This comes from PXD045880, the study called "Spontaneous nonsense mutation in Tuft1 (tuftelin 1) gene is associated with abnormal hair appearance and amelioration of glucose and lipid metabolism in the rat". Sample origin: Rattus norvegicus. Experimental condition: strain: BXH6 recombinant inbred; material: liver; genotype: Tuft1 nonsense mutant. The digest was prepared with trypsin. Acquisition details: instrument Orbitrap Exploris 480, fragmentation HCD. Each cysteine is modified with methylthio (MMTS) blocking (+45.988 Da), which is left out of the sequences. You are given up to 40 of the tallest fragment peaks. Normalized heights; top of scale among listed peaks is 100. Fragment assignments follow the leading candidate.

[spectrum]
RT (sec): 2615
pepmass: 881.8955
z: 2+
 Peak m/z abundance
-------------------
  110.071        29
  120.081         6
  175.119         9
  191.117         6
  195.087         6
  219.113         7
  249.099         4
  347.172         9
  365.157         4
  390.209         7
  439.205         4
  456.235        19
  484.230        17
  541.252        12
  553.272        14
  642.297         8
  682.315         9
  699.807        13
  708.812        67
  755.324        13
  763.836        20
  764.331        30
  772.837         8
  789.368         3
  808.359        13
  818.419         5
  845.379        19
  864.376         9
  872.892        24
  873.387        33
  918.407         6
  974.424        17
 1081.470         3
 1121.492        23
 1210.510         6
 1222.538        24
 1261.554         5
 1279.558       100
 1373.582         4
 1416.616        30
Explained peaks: y1 +R at 175.12, y3 +SQ at 390.21, y4 +Y at 553.27, y5 +E at 682.32, y6 +Y at 845.38, y7 +E at 974.42, y8 +F at 1121.49, y9 +T at 1222.54, y10 +G at 1279.56, y11 +H at 1416.62, y11++ at 708.81, y12++ +Q at 772.84, y13++ +A at 808.36, b2 +FA at 219.11, b3 +Q at 347.17, b4 +H at 484.23, b5 +G at 541.25, b6 +T at 642.30, b7 +F at 789.37, b8 +E at 918.41, b9 +Y at 1081.47, b10 +E at 1210.51, b11 +Y at 1373.58, y10-H2O at 1261.55, y11-H2O++ at 699.81, y12-H2O++ at 763.84, y12-NH3++ at 764.33, a2 at 191.12, a4 at 456.24, parent-H2O++ at 872.89, parent-NH3++ at 873.39, internal-HG at 195.09, immonium H at 110.07, immonium F at 120.08
Candidates, best first:
1. FAQHGTFEYEYSQR - secure
Chemical formula: C80H107N21O25; Calculated monoisotopic mass: 1761.7747 Da; Bonds covered: 12 of 13; Stretches of unproven order: S12-Q13